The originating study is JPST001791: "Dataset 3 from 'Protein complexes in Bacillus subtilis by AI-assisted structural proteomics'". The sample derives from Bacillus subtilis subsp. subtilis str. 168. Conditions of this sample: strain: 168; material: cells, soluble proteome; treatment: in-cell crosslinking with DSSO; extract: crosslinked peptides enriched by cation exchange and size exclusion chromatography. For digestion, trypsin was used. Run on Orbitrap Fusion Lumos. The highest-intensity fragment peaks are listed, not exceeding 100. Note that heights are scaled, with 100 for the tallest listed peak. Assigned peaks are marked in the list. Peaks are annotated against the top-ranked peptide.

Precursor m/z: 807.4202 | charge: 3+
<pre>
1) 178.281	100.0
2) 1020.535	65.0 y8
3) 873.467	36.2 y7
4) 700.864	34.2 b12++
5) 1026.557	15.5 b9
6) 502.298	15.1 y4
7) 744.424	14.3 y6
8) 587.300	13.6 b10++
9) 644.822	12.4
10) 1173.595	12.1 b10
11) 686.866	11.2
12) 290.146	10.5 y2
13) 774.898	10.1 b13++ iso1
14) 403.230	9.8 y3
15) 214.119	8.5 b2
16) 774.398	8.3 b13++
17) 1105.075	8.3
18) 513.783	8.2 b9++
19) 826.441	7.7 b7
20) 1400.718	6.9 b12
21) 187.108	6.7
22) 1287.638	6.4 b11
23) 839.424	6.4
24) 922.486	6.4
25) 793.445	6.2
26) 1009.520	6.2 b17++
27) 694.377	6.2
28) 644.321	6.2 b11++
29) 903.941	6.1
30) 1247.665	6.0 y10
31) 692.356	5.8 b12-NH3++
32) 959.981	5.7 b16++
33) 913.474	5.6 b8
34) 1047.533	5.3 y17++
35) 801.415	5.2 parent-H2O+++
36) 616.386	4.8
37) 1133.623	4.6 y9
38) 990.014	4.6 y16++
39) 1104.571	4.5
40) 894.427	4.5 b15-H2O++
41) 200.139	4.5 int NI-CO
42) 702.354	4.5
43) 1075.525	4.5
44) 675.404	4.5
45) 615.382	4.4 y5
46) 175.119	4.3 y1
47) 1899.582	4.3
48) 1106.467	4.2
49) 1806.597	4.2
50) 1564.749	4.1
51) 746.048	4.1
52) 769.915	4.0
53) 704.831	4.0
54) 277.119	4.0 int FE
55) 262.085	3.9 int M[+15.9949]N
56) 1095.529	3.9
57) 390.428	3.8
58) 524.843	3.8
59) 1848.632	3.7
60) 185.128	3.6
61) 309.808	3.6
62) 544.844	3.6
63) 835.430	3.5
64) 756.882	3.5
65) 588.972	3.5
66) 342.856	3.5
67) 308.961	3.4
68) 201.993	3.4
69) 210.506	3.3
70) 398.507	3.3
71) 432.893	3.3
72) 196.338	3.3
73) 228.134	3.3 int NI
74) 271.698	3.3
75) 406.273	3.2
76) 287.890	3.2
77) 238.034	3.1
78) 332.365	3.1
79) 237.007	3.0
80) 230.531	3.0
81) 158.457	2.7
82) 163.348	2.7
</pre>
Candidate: VNIDRLDSLM[+15.9949]NLFEELVIDR (prob. 0.99)
PTMs: oxidation on M10 | Molecular formula: C105H174N28O35S | Mass error: -1.2 ppm | Explained intensity: 54% | Bonds covered: 16 of 19 | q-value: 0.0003 | Taxon: Bacillus subtilis | Residues the ladder does not order: V1-N2, R5-D7